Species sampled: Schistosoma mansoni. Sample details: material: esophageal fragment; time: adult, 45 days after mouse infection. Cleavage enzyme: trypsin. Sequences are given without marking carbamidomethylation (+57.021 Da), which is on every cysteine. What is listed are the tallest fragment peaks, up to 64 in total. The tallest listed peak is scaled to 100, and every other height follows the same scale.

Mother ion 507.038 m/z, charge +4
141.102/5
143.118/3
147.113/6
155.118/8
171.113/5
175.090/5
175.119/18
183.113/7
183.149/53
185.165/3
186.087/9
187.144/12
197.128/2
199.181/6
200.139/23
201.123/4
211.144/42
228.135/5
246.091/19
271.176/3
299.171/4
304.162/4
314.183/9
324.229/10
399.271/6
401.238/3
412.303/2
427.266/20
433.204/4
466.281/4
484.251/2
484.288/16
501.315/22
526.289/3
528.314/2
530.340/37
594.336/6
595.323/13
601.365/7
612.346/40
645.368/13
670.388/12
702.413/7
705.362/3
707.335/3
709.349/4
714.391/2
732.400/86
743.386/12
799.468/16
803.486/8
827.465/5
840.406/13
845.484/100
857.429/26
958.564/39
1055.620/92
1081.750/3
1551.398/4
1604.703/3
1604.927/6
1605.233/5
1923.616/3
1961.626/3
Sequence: KAGGLGQMNIPLLSDKNLR
Confidence in the match: 99%
Calculated mass: 2024.1201 Da | Explained intensity: 81% | Bond coverage: 14 of 18 | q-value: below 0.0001 | Neutral mass: 2024.123 Da | Residues whose order the peaks leave open: K1-A2, K16-L18
What each peak is: 143.118 = int(GL-CO), 171.113 = int(GL), 175.119 = y1, 183.113 = b2-NH3, 183.149 = int(IP-CO), 186.087 = int(GQ), 200.139 = b2, 201.123 = int(LS), 211.144 = int(IP), 228.135 = int(NI), 246.091 = int(MN), 271.176 = y2-NH3, 299.171 = int(LGQ), 314.183 = b4, 324.229 = int(IPL), 399.271 = a5, 427.266 = b5, 466.281 = b6-H2O, 484.288 = b6, 526.289 = int(PLLSD), 528.314 = y9^2, 530.340 = y4, 594.336 = b7-H2O, 595.323 = b7-NH3, 612.346 = b7, 645.368 = y5, 714.391 = y6-H2O, 732.400 = y6, 743.386 = b8, 827.465 = y7-H2O, 840.406 = b9-NH3, 845.484 = y7, 857.429 = b9, 958.564 = y8, 1055.620 = y9